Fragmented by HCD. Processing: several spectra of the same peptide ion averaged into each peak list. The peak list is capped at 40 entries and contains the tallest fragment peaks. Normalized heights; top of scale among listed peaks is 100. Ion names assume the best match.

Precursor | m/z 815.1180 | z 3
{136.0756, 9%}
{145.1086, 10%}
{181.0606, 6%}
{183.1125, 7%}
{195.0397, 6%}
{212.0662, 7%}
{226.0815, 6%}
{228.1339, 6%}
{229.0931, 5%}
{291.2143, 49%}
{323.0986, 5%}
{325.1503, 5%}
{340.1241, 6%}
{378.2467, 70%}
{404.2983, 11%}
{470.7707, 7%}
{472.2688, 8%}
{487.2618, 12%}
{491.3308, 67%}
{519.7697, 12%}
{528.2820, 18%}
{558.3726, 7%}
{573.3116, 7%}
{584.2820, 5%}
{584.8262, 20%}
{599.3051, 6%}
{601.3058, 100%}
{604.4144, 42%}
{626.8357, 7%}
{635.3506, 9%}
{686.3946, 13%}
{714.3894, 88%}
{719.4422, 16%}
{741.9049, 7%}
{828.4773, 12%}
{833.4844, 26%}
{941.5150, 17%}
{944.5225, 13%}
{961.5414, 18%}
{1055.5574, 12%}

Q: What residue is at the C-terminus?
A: The residue is lysine (K).

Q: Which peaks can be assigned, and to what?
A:
m/z 291.2143: y1 +K[iTRAQ4plex]
m/z 378.2467: y2 +S
m/z 491.3308: y3 +L
m/z 604.4144: y4 +I
m/z 719.4422: y5 +D
m/z 833.4844: y6 +N
m/z 961.5414: y7 +Q
m/z 487.2618: b3 +[iTRAQ4plex]-VEN
m/z 601.3058: b4 +N
m/z 714.3894: b5 +I
m/z 941.5150: b7 +LN
m/z 1055.5574: b8 +N
m/z 944.5225: y7-17
m/z 472.2688: y7-18^2
m/z 584.2820: b4-17
m/z 573.3116: a4
m/z 686.3946: a5
m/z 228.1339: int(NI)
m/z 229.0931: int(NN)
m/z 145.1086: cleaved tag

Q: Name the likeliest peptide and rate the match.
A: [iTRAQ4plex]-VENNILNNITNVQNDILSK[iTRAQ4plex] (confidence 99%)

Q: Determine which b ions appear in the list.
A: b3, b4, b5, b7 and b8.

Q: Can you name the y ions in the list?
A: y1, y2, y3, y4, y5, y6 and y7.